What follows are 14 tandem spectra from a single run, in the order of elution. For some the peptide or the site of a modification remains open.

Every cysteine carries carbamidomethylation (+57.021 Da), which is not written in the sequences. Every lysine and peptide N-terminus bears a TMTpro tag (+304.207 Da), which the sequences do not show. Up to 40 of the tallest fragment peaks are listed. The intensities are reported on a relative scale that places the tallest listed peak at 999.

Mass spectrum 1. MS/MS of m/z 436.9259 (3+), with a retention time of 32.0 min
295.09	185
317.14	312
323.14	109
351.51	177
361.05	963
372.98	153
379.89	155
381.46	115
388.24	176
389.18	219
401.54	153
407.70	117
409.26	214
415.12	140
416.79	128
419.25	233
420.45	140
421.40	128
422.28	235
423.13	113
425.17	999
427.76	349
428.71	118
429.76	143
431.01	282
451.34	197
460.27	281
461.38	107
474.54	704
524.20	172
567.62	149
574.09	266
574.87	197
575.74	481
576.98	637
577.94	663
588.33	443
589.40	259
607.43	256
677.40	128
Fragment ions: 361.05 (y3); 460.27 (y4); 588.33 (y6); 351.51 (y7^2); 607.43 (b3); 389.18 (b5^2); 425.17 (b6^2); 474.54 (b7^2); 567.62 (b9^2); 451.34 (a2); 461.38 (y4 M+1)
Sequence: SSQIGAVVSR with an M+1 precursor (firm)
Calculated mass: 1306.7530 Da
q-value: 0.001
Protein's organism: Mus musculus

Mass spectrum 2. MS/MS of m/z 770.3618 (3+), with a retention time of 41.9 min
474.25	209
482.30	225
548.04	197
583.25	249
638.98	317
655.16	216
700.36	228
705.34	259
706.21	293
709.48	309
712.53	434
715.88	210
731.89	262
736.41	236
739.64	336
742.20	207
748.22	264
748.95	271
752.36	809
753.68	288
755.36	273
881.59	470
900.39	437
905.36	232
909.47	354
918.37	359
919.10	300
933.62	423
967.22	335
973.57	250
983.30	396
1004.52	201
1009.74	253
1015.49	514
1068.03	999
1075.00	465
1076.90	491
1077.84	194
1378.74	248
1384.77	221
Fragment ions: 474.25 (y4); 900.39 (y8); 1015.49 (y9); 709.48 (y13^2); 482.30 (b7^2); 583.25 (b9^2); 705.34 (b11^2); 748.95 (b12^2); 918.37 (b15^2); 983.30 (b16^2); 1068.03 (b18^2); 700.36 (y13-H2O^2); 638.98 (b10-H2O^2); 909.47 (b15-H2O^2); 1009.74 (b17-H2O^2)
Sequence: DEQGSAADSEDSPT[Formyl]IEAVR (speculative) / DEQGSAADSEDS[Formyl]PTIEAVR (speculative)

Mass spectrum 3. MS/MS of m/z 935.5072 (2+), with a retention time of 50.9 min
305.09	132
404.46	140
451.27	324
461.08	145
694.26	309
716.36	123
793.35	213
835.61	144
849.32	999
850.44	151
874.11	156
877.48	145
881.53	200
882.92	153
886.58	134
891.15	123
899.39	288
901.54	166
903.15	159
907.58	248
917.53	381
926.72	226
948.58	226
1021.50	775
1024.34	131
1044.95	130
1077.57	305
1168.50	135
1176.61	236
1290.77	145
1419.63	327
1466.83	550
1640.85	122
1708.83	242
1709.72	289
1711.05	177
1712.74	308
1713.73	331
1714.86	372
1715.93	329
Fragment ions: 451.27 (y1); 694.26 (y3); 793.35 (y4); 1021.50 (y6); 1466.83 (y11); 404.46 (b1); 461.08 (b2); 849.32 (b6); 948.58 (b7); 1077.57 (b8); 1176.61 (b9); 1290.77 (b10); 1419.63 (b11); 716.36 (b5-H2O); 926.72 (precursor-H2O^2); 850.44 (b6 M+1)
Sequence: VGGTS[Formyl]DVEVNEK (tentative) / VGGT[Formyl]SDVEVNEK (tentative)
Protein's organism: Mus musculus

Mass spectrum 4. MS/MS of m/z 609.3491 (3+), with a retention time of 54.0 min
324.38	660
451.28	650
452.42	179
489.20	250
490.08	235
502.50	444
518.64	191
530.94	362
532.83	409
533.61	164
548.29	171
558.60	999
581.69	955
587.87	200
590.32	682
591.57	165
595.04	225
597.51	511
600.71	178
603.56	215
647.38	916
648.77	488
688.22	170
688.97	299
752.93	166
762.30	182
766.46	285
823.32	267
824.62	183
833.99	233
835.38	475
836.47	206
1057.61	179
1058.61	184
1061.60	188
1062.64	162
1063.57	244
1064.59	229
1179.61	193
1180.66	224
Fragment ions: 451.28 (y1); 647.38 (y3); 324.38 (y3^2); 762.30 (y4); 502.50 (y7^2); 530.94 (y8^2); 595.04 (y9^2); 766.46 (b4); 823.32 (b5); 489.20 (b7^2); 532.83 (b8^2); 1179.61 (b9); 590.32 (b9^2); 688.22 (b11^2); 603.56 (precursor-H2O^3); 452.42 (y1 M+1)
Sequence: AVYQGPGSS[Formyl]PVK (good)
Calculated mass: 1825.0231 Da
Precursor error: +1.3 ppm
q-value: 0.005
Protein's organism: Mus musculus

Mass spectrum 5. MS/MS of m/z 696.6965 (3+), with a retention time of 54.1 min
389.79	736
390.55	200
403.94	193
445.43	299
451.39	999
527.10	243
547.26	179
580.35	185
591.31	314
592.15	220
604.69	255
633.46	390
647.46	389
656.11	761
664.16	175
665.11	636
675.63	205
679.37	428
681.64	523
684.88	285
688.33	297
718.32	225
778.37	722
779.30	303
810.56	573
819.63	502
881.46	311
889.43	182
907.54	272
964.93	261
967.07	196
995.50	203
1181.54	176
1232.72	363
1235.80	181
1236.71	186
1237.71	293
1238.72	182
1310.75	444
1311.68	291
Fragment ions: 451.39 (y1); 580.35 (y2); 681.64 (y3); 389.79 (y4^2); 907.54 (y5); 547.26 (y7^2); 604.69 (y8^2); 647.46 (b3); 718.32 (b4); 881.46 (b5); 995.50 (b6); 527.10 (b7^2); 1181.54 (b8); 591.31 (b8^2); 1310.75 (b9); 656.11 (b9^2); 819.63 (b12^2); 889.43 (y5-H2O); 810.56 (b12-H2O^2); 778.37 (y4 or y11^2); 1311.68 (b9 M+1)
Sequence: DINAYNGET[Formyl]PTEK (good)
Calculated mass: 2087.0668 Da
Precursor error: +0.4 ppm
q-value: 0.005
Protein's organism: Mus musculus

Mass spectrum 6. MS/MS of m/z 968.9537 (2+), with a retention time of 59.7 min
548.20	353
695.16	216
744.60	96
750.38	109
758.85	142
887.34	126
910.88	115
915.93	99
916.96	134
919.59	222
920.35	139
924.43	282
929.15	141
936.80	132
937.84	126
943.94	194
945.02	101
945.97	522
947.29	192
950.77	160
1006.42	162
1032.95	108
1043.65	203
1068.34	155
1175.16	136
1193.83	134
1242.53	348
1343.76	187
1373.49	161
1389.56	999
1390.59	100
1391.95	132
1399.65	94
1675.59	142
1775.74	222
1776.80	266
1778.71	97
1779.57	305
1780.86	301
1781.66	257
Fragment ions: 1242.53 (y11); 1389.56 (y12); 548.20 (b2); 695.16 (b3); 1675.59 (b12); 1390.59 (y12 M+1)
Sequence: QDFPGQS[Formyl]SGFEYSR (speculative) / QDFPGQSS[Formyl]GFEYSR (speculative) / QDFPGQSSGFEYS[Formyl]R (speculative)

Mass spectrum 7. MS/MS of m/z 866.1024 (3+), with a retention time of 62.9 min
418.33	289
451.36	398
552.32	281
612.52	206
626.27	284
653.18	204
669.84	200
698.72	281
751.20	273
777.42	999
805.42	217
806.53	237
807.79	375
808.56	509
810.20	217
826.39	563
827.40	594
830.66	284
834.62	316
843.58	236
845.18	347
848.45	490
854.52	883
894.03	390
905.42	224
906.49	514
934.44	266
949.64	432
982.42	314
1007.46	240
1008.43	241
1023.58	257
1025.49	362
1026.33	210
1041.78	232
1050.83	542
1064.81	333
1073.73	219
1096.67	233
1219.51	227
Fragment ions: 451.36 (y1); 552.32 (y2); 810.20 (y4); 1025.49 (y6); 1096.67 (y7); 805.42 (b5); 934.44 (b6); 751.20 (b12^2); 843.58 (b14^2); 894.03 (b15^2); 1073.73 (b18^2); 1007.46 (y6-H2O); 1008.43 (y6-NH3); 626.27 (b9-H2O^2); 669.84 (b10-H2O^2); 834.62 (b14-H2O^2); 949.64 (b16-H2O^2); 777.42 (b13-H2O^2 or a5); 1026.33 (y6 M+1)
Sequence: SENGLEFTSSGSANTET[Formyl]TK (speculative) / SENGLEFTSSGSANT[Formyl]ETTK (speculative)

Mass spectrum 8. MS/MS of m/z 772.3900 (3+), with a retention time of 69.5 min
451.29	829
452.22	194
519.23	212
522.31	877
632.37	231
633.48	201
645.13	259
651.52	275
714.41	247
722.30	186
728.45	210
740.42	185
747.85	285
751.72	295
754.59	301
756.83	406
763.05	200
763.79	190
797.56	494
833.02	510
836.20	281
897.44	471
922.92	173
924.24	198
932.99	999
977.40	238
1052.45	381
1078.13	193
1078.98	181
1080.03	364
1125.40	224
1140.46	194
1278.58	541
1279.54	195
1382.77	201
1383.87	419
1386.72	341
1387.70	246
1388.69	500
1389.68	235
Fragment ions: 451.29 (y1); 522.31 (y2); 651.52 (y3); 722.30 (y4); 519.23 (y7^2); 632.37 (y9^2); 747.85 (y11^2); 1052.45 (b7); 1278.58 (b9); 797.56 (b12^2); 833.02 (b13^2); 897.44 (b14^2); 932.99 (b15^2); 452.22 (y1 M+1); 1279.54 (b9 M+1)
Sequence: ET[Formyl]DGSETPEPFAAEAK (fair) / ETDGS[Formyl]ETPEPFAAEAK (speculative) / ETDGSET[Formyl]PEPFAAEAK (speculative)
Protein's organism: Mus musculus

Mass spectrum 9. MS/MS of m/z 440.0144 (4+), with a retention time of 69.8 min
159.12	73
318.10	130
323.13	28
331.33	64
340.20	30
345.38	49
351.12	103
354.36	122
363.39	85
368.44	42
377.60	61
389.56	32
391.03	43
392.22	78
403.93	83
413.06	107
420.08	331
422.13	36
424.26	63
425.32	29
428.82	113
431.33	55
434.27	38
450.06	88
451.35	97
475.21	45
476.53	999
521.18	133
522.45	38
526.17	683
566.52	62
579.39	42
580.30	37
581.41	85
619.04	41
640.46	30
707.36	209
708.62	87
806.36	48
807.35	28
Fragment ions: 451.35 (y1); 363.39 (y3^2); 420.08 (y4^2); 476.53 (y5^2); 318.10 (y5^3); 526.17 (y6^2); 351.12 (y6^3); 619.04 (y7^2); 413.06 (y7^3); 392.22 (b1); 521.18 (b2); 707.36 (b3); 806.36 (b4); 403.93 (b4^2); 434.27 (y1-NH3); 450.06 (y8-H2O^3); 354.36 (b3^2 or y3-H2O^2); 159.12 (W immonium); 807.35 (b4 M+1)
Sequence: ST[Formyl]WVILHHK (fair) / S[Formyl]TWVILHHK (speculative)
Protein's organism: Mus musculus

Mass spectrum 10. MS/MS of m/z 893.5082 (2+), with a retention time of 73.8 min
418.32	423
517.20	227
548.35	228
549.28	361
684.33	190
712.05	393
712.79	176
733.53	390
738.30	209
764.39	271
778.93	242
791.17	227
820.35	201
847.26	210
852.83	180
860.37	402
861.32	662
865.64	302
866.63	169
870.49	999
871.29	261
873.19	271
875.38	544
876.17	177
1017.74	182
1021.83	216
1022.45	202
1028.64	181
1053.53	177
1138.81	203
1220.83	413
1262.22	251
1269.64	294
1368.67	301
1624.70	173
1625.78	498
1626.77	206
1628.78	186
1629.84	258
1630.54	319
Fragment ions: 764.39 (y4); 1053.53 (y7); 1269.64 (y9); 1368.67 (y10); 418.32 (b1); 517.20 (b2); 733.53 (b4); 820.35 (b5); 1022.45 (b7); 1220.83 (b9); 548.35 (y2-H2O); 549.28 (y2-NH3)
Sequence: LVSESSDVVS[Formyl]K (good)
Calculated mass: 1785.0017 Da
Precursor error: +0.1 ppm
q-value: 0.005
Protein's organism: Mus musculus

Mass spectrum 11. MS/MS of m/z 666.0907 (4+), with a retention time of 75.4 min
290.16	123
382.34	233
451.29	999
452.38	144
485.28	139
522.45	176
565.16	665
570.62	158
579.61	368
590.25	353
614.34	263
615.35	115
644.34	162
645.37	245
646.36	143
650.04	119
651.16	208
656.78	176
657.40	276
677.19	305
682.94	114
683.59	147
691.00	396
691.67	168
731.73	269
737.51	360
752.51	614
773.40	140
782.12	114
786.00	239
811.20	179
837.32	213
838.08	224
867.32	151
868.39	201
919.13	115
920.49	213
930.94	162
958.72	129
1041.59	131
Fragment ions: 451.29 (y1); 290.16 (y2^2); 752.51 (y9^2); 837.32 (y11^2); 930.94 (y13^2); 691.00 (y15^3); 590.25 (b3); 838.08 (b13^2); 1041.59 (b16^2); 773.40 (a5); 579.61 (b9^2 or y2); 452.38 (y1 M+1)
Sequence: NGNPNGEGLPHWPEYDQK with an M+1 precursor (fair)

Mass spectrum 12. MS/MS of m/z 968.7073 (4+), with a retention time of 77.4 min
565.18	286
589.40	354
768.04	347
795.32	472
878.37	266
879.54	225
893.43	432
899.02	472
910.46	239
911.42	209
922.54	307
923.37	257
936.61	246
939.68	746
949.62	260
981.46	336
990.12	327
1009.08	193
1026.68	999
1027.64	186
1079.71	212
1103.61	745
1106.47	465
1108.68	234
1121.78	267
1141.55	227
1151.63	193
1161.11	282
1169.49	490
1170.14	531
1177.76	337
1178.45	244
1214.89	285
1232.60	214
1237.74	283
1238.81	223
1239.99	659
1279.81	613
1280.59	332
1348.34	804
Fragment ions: none
Sequence: unassigned

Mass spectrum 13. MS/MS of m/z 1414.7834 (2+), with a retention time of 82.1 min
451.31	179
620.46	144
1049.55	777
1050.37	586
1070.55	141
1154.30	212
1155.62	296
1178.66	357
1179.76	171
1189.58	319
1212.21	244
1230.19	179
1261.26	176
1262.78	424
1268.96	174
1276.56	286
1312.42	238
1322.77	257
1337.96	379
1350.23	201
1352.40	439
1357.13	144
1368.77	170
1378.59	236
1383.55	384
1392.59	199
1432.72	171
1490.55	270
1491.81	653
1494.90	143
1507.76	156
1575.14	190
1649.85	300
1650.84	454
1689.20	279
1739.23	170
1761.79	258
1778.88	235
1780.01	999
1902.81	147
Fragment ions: 451.31 (y1); 1337.96 (y10); 1649.85 (y13); 1778.88 (y14); 620.46 (b3); 1049.55 (b7); 1178.66 (b8); 1490.55 (b11); 1189.58 (b20^2); 1761.79 (y14-NH3); 1050.37 (b7 M+1); 1179.76 (b8 M+1)
Sequence: TITVSQDEGVRPSTTMQGLAK with an M+1 precursor (fair)

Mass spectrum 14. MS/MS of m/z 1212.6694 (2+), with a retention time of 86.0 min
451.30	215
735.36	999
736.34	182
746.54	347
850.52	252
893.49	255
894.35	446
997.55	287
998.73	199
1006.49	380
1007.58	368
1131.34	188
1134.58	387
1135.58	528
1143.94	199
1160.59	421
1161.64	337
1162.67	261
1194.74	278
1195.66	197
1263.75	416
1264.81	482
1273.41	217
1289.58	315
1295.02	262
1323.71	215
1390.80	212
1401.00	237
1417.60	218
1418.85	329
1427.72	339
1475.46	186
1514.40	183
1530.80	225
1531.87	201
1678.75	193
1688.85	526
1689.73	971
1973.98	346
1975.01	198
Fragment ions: 451.30 (y1); 735.36 (y4); 850.52 (y5); 997.55 (y6); 1160.59 (y7); 1289.58 (y8); 1417.60 (y9); 1530.80 (y10); 746.54 (b4); 893.49 (b5); 1006.49 (b6); 1134.58 (b7); 1263.75 (b8); 1688.85 (b11); 736.34 (y4 M+1); 998.73 (y6 M+1); 1161.64 (y7 M+1); 1531.87 (y10 M+1)
Sequence: ALEQFLQEYFDGNLK with an M+1 precursor (tentative) / ALEQFLQ[Deamidated]EYFDGNLK (speculative)
Protein's organism: Mus musculus

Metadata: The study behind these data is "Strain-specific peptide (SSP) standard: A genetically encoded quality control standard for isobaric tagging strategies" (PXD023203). Sample source (organism): Mus musculus. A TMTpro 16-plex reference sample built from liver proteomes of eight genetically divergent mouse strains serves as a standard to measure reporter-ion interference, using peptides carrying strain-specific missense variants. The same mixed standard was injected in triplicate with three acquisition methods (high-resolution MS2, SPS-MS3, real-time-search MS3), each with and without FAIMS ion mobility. Recorded for this sample: material: liver; mixed channels: liver from 8 mouse strains (129S1/SvImJ, A/J, C57BL/6J, CAST/EiJ, NOD/ShiLtJ, NZO/HlLtJ, PWK/PhJ, WSB/EiJ). Protease: trypsin. Fragment spectra were generated by CID and measured on Orbitrap Eclipse. Fragment tolerance: 0.5 m/z.